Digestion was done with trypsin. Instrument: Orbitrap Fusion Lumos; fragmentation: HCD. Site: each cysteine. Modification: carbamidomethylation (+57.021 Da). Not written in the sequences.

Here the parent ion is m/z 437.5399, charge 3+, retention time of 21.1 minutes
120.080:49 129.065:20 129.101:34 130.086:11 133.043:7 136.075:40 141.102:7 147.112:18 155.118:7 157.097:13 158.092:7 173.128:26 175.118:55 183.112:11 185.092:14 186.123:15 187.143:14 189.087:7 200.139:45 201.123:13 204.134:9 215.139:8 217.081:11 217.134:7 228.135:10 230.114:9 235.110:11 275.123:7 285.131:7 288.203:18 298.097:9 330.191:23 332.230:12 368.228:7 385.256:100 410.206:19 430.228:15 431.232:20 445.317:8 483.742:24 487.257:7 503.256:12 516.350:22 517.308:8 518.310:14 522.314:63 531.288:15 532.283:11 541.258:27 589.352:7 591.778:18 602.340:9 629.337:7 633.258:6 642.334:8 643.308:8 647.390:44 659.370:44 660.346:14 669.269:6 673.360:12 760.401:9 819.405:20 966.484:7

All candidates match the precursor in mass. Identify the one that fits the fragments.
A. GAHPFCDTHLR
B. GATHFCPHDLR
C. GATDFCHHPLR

It is C, GATDFCHHPLR. b and y ion matches: 4 for A, 6 for B and 14 for C.

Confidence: confident, 99%
Interpreted peaks:
120.080	immonium F
129.065	b2
133.043	immonium C(cam)
158.092	y1-NH3
175.118	y1
189.087	int(TD-CO)
217.081	int(TD)
230.114	b3
275.123	int(HH)
288.203	y2
298.097	int(CH)
330.191	y5²⁺
368.228	y3-NH3
385.256	y3
410.206	y6²⁺
483.742	y7²⁺
522.314	y4
541.258	y8²⁺
591.778	y9²⁺
659.370	y5
819.405	y6
966.484	y7